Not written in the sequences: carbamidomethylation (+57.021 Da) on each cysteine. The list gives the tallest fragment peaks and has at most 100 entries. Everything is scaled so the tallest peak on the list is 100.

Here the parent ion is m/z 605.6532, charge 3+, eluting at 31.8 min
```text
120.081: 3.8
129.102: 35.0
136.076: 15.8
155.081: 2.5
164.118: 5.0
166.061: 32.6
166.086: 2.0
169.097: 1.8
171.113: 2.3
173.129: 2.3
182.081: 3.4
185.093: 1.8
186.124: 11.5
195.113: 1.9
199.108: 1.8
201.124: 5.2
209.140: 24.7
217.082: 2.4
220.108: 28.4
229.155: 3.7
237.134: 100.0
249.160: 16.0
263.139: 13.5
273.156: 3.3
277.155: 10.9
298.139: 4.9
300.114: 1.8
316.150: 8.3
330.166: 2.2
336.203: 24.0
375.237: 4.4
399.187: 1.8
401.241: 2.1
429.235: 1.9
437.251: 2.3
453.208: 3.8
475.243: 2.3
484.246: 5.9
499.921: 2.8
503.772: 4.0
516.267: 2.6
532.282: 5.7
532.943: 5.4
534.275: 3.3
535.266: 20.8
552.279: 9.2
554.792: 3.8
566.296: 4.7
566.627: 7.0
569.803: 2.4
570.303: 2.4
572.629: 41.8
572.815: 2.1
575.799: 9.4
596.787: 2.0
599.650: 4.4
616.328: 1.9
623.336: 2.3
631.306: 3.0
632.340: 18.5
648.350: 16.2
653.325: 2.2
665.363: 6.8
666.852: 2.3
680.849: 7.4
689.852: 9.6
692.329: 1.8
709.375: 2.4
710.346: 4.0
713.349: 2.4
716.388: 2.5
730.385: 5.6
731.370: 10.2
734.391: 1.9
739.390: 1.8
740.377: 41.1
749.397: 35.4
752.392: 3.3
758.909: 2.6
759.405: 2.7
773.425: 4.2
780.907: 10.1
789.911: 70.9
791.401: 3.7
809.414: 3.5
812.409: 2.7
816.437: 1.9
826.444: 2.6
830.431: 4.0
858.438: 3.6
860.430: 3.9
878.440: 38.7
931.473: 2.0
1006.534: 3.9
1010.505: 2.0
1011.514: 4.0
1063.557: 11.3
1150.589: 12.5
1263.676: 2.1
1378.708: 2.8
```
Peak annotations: y3 375.24; y4 535.27; y5 648.35; y6 749.40; y7 878.44; y8 1006.53; y8++ 503.77; y9 1063.56; y9++ 532.28; y10 1150.59; y10++ 575.80; y11 1263.68; y11++ 632.34; y12 1378.71; y12++ 689.85; y13++ 740.38; y14++ 789.91; y15++ 858.44; y15+++ 572.63; b2 237.13; b3 336.20; b4 437.25; b5 552.28; b6 665.36; b7 752.39; b8 809.41; y2-H2O 201.12; y7-H2O 860.43; y11-H2O++ 623.34; y12-H2O++ 680.85; y13-H2O++ 731.37; y14-H2O++ 780.91; b7-H2O 734.39; b8-H2O 791.40; a2 209.14; p-H2O+++ 599.65; internal-GK 186.12; internal-TD 217.08; internal-SGK 273.16; internal-VTD-H2O 298.14; internal-VTD 316.15; internal-TDL 330.17; internal-VTDL 429.24; internal-HVTD 453.21
ID: VHVTDLSGKETICRVT, probability 0.99
Mods: only the fixed ones
Theoretical neutral mass: 1813.9356 Da
Error: +1.2 ppm
Explained intensity: 68%
Bond coverage: 13 of 15
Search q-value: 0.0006
Source protein: Small ribosomal subunit protein uS11 (RPS14, P62263)
Neutral mass: 1813.938 Da
Stretches of unproven order: R14-T16

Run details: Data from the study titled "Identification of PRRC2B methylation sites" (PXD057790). The sample was taken from Homo sapiens. Sample conditions: strain: HEK 293T; extract: chymotrypsin digest. Peptides were generated by digestion with chymotrypsin. Setup: Q Exactive, HCD.